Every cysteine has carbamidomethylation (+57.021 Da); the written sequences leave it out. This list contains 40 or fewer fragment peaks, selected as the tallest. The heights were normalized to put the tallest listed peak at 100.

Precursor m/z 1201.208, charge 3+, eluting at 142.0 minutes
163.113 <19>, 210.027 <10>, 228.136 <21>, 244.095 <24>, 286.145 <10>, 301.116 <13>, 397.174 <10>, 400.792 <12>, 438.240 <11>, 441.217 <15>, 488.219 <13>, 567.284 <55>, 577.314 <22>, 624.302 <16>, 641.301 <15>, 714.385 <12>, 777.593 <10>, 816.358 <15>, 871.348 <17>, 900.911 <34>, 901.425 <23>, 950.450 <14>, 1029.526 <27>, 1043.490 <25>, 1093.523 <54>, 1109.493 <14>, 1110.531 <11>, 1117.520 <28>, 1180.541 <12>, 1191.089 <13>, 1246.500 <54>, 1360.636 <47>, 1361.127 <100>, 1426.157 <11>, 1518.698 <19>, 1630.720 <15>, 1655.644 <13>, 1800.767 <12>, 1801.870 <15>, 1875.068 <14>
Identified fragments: 441.217 y3+ +YMK, 641.301 y5+ +AE, 871.348 y7+ +DD, 1246.500 y10+ +PYD, 1630.720 y14+, 900.911 y16++ +GI, 950.450 y17++ +V, 1043.490 y18++ +W, 1360.636 y23++, 438.240 b4+, 567.284 b5+ +E, 624.302 b6+ +G, 228.136 int. GIG, 301.116 int. NEG, 488.219 int. PENF, 1361.127 y23++ M+1
Putative peptide: (pyro)-QVINEGEEPENFFWVGIGAQKPYDDDAEYMK (prob. 90%)
Molecular formula: C163H229N37O54S
Calculated mass: 3600.6031 Da
Backbone bonds with an ion: 12 of 30
Organism: Homo sapiens
Neutral mass: 3600.602 Da
Order taken from the database: Q1-N4, P9-F13, G16-I17, G18-K21, P22-D24, A27-E28, Y29-K31

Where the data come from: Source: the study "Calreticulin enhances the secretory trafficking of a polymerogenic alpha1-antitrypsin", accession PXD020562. Organism(s): Homo sapiens. Conditions of this sample: strain: Huh7.5; material: hepatoma cells; treatment: transfected with eYFP-ATZ; extract: GFP-Trap pull-down of eYFP-ATZ. The peptides come from proteins digested with trypsin. Spectra were acquired by HCD fragmentation.